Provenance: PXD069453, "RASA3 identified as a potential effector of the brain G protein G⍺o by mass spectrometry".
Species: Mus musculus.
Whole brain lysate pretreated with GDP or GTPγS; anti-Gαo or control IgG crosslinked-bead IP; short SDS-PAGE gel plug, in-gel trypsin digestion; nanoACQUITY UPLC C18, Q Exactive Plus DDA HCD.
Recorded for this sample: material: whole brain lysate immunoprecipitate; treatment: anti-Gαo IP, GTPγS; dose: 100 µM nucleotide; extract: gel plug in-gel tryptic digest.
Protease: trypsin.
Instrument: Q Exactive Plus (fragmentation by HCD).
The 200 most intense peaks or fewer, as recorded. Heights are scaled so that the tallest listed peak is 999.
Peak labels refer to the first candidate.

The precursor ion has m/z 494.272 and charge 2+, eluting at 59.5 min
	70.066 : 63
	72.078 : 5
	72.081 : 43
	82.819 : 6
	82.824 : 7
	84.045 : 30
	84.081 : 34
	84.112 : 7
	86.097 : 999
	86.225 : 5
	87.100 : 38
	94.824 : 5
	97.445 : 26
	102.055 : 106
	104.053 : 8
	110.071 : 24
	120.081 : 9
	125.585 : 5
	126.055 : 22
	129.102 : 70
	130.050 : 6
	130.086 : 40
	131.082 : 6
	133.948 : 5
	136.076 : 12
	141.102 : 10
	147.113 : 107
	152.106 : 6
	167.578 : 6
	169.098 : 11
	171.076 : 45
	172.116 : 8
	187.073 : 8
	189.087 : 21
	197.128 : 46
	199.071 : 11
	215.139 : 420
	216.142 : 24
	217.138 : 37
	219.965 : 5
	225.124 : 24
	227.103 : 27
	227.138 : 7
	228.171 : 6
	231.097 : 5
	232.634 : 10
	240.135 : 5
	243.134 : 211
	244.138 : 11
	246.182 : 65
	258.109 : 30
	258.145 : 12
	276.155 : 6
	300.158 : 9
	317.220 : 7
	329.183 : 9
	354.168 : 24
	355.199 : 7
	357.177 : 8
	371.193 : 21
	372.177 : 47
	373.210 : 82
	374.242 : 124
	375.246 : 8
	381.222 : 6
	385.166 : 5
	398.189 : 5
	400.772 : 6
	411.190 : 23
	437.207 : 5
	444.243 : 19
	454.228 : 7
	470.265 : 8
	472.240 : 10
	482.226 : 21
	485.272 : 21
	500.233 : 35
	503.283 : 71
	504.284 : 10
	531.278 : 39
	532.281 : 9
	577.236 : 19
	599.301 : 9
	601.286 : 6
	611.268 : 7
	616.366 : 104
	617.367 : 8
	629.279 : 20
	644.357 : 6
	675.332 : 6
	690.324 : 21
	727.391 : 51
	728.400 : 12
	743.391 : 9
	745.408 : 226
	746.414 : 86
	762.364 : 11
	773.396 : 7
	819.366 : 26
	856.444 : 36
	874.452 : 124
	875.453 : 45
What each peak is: y1+ (147.113), y2+ (246.182), y3+ (317.220), y4+ (374.242), y5+ (503.283), y6+ (616.366), y7+ (745.408), y7++ (373.210), y8+ (874.452), b2+ (243.134), b3+ (372.177), y1-H2O+ (129.102), y1-NH3+ (130.086), y2-H2O+ (228.171), y8-H2O+ (856.444), b2-H2O+ (225.124), b3-H2O+ (354.168), a2+ (215.139), int(EG) (187.073), int(EGA) (258.109), int(LEG) (300.158), int(EGAV) (357.177), int(LEGA) (371.193), Imm-V (72.081), Imm-E-H2O (84.045), Imm-K-NH3 (84.081), Imm-L/I (86.097), Imm-E (102.055), Imm-L/I M+1 (87.100), a2+ M+1 (216.142), b2+ M+1 (244.138), y4+ M+1 (375.246), y5+ M+1 (504.284), y6+ M+1 (617.367), y7+ M+1 (746.414), y8+ M+1 (875.453)
Match: LQ(deam)ELEGAVK
Probability: 0.99
Other contenders: -
Modifications: deamidation on Q2
Molecular formula: C43H74N10O16
Taxon: Mus musculus
Precursor neutral mass: 986.529 Da
Order taken from the database: none